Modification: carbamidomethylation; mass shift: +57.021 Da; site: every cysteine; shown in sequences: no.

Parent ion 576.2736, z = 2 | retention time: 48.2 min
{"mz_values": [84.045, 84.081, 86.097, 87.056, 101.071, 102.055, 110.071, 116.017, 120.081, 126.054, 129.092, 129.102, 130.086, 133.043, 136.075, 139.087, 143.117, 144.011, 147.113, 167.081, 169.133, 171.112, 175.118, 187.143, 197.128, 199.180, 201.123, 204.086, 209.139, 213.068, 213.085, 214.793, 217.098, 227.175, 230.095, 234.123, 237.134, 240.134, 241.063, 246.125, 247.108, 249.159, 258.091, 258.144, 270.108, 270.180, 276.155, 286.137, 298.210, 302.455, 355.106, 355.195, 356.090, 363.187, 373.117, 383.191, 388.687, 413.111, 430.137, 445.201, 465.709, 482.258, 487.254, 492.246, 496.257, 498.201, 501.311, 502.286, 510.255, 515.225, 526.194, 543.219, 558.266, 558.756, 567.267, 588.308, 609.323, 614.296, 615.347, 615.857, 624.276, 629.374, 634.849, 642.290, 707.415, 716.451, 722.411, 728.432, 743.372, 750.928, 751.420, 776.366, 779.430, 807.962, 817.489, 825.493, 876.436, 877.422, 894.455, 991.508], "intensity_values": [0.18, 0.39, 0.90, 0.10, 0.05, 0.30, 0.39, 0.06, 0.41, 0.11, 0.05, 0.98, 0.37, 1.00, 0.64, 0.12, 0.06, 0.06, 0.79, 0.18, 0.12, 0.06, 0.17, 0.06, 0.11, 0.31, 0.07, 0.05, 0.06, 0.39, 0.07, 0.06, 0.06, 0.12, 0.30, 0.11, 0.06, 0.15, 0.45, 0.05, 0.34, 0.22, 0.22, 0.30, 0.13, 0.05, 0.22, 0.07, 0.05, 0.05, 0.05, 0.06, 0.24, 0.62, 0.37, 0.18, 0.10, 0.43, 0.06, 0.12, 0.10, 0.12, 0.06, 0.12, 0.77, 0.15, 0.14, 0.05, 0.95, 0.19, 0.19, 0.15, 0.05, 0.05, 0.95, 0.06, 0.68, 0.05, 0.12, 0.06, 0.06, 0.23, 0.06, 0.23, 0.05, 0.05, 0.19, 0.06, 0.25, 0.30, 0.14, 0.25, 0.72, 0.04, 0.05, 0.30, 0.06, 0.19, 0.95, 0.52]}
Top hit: CPDGLVFSEK
Match confidence: 99%
Modifications: only the fixed ones; Molecular formula: C50H78N12O17S; Monoisotopic mass: 1150.5329 Da; Bond coverage: 9 of 9; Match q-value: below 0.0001
Peak identities:
  84.045 Imm-E-18
  84.081 Imm-K-17
  86.097 Imm-L/I
  102.055 Imm-E
  120.081 Imm-F
  129.102 y1-18
  130.086 y1-17
  133.043 a1
  143.117 internal-GL-28
  147.113 y1
  171.112 internal-GL
  213.085 internal-PD
  230.095 a2
  258.091 b2
  258.144 y2-18
  270.108 internal-PDG
  270.180 internal-GLV
  276.155 y2
  286.137 internal-DGL
  355.106 b3-18
  363.187 y3
  373.117 b3
  383.191 internal-PDGL
  430.137 b4
  482.258 internal-PDGLV
  487.254 y9-18(2+)
  492.246 y4-18
  496.257 y9(2+)
  510.255 y4
  515.225 a5
  543.219 b5
  567.267 p-18(2+)
  609.323 y5
  614.296 a6
  624.276 b6-18
  642.290 b6
  722.411 y6
  779.430 y7
  876.436 y8-18
  877.422 y8-17
  894.455 y8
  991.508 y9

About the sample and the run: The biological material was derived from Nasonia vitripennis. Digestion was done with trypsin. The mass spectrometer used for acquisition was Q Exactive HF.